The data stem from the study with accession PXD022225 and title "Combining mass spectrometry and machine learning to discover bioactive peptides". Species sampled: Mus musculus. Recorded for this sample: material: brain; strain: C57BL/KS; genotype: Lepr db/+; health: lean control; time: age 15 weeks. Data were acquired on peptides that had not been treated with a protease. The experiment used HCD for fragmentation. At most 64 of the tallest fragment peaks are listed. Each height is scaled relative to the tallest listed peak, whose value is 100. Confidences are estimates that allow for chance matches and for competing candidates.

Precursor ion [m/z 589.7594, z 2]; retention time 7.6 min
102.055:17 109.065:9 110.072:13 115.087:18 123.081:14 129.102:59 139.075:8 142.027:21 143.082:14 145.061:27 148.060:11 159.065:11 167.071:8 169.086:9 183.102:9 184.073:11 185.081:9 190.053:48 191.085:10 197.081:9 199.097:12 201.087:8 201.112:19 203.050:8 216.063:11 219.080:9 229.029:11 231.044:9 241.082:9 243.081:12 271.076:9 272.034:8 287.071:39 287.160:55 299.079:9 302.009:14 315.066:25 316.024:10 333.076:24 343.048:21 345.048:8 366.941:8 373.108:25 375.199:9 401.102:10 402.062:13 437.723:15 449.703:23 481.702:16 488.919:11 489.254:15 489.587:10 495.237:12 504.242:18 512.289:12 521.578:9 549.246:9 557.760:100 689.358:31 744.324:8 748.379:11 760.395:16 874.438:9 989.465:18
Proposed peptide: (ac)-M(ox)DNAGKEREA
Match confidence: confident
Modifications: acetylation on the N-terminus and oxidation on M1; Molecular formula: C45H75N15O20S; Mass error: +0.8 ppm; Explained intensity: 33%; Bond coverage: 6 of 9; Organism: Mus musculus
Ion assignments:
557.760  parent-CH4SO^2
190.053  b1
287.071  b2-H2O
689.358  y6
989.465  y9
504.242  y4
102.055  immonium E
760.395  y7
437.723  y8^2
495.237  y9^2
241.082  b2-CH4SO
375.199  y3
874.438  y8
201.087  y2-H2O